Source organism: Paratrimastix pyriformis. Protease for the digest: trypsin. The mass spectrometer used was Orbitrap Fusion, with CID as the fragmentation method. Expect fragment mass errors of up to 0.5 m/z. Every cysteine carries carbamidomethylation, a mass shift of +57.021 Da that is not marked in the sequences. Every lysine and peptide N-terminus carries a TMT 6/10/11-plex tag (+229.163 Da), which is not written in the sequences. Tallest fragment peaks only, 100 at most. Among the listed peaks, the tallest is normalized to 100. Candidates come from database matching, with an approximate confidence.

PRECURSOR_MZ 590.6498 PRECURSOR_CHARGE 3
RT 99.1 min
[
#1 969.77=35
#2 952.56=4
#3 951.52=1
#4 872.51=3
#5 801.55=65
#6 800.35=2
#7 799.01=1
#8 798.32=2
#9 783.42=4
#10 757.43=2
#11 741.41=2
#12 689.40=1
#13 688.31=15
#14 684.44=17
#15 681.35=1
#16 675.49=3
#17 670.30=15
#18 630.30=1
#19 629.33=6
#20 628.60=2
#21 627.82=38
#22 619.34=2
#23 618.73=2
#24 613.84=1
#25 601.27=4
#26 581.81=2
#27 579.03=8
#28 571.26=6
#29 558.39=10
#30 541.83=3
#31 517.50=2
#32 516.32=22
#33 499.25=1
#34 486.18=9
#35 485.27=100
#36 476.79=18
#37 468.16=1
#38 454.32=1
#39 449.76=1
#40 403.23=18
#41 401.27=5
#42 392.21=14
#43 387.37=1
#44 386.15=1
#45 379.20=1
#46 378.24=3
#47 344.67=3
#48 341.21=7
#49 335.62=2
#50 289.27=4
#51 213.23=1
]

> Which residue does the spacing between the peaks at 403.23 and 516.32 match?
The distance between the peaks is 113.09, which fits the residue mass of leucine or isoleucine (L/I), 113.08.

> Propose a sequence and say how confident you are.
ANADSLPDQLLNNR - confident, 99%

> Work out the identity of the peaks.
y2 = 289.27, y3 = 403.23, y8^2 = 485.27, y4 = 516.32, y4 13C = 517.50, y9^2 = 541.83, b9^2 = 571.26, b4 = 601.27, b10^2 = 627.82, y5 = 629.33, y5 13C = 630.30, b5-18 = 670.30, b11-18^2 = 675.49, b11^2 = 684.44, b5 = 688.31, b5 13C = 689.40, b12^2 = 741.41, y6 = 757.43, b6-18 = 783.42, b6 = 801.55, y7 = 872.51, y8-17 = 952.56, y8 = 969.77

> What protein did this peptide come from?
asparagine--tRNA ligase (PAPYR_7293, A0ABQ8UDE5), residues 211 to 224.

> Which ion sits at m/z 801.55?
The peak at m/z 801.55 is assigned to b6, which represents the first 6 residues (ANADSL), charge 1+.

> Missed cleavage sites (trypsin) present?
None were missed.